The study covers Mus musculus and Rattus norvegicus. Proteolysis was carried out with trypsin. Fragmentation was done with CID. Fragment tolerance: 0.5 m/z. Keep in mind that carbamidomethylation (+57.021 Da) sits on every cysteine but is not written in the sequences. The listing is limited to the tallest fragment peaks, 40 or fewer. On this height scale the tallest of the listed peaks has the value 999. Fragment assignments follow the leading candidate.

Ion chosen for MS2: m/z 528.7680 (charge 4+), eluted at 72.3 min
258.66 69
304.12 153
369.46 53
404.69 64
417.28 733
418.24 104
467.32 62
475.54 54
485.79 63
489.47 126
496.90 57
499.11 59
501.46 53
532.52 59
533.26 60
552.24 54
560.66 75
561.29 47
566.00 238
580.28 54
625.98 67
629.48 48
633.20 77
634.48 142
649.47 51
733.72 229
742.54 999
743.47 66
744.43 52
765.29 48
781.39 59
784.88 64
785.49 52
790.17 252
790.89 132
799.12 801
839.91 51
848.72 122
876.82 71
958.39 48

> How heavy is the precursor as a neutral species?
Mass (neutral) 2111.043 Da, computed as (m/z − 1.00728) × 4.

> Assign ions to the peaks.
742.54 (b(13)++) | 799.12 (b(14)++) | 417.28 (y(3)) | 790.17 (b(14)-H2O++) | 733.72 (b(13)-H2O++ or b(13)-NH3++) | 304.12 (y(2)) | 634.48 (b(11)++) | 848.72 (b(15)++) | 418.24 (y(3) 13C) | 258.66 (y(4)++) | 532.52 (b(9)++) | 496.90 (y(8)++) | 629.48 (y(5)) | 765.29 (b(6))

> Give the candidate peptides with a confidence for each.
1. GYHYMLANLGFTDIVLER (almost certain, 99%)